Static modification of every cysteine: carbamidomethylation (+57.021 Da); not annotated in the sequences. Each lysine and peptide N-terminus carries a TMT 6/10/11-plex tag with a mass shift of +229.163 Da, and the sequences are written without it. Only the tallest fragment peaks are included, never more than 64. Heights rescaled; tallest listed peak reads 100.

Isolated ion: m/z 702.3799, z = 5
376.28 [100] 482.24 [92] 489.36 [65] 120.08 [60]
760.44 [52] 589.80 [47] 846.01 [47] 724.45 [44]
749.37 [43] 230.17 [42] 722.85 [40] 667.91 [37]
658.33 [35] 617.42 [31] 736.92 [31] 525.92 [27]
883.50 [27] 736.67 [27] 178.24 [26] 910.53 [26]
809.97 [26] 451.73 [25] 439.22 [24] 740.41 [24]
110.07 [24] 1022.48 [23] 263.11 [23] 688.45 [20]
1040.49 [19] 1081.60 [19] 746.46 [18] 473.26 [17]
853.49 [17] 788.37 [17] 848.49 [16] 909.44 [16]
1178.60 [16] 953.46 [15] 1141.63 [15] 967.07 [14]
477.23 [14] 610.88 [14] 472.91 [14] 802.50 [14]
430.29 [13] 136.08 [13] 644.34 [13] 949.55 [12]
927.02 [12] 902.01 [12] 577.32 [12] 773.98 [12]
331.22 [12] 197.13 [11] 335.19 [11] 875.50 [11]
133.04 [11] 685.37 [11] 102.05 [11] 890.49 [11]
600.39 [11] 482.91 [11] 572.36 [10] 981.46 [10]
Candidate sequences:
* TREGNDLYHEMIESGVINLKDATSK (confidence 99%)
PTMs: only the fixed ones; Elemental formula: C143[13C]12H254N37[15N]3O49S; Precursor mass error: -0.5 ppm; Cleavages seen: 14 of 24; Measured neutral mass: 3506.863 Da; Order not fixed by the main ion series: R2-D6, L7-Y8, L19-S24
Peak identities: y1 (376.28) | b10+++ (482.24) | b8++ (589.80) | y12++ (846.01) | y9++ (724.45) | tag ion (230.17) | b10++ (722.85) | y8++ (667.91) | b9++ (658.33) | b11+++ (525.92) | y13++ (910.53) | b6++ (451.73) | b9+++ (439.22) | H immonium (110.07) | b16-NH3++ (1022.48) | b11++ (788.37) | b13++ (909.44) | b8 (1178.60) | y14++ (967.07) | y7++ (610.88) | y11++ (802.50) | Y immonium (136.08) | y13-NH3++ (902.01) | y10++ (773.98) | b1 (331.22) | E immonium (102.05) | b15++ (981.46)

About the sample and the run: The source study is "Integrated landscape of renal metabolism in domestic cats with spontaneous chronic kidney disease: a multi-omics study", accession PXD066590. The specimen is from Felis catus. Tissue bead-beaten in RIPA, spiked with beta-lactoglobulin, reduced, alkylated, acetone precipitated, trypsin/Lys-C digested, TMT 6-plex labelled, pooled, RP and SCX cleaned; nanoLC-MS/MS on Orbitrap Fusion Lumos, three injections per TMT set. Conditions of this sample: material: kidney medulla. The peptides result from digestion with trypsin. Instrument used: Orbitrap Fusion Lumos.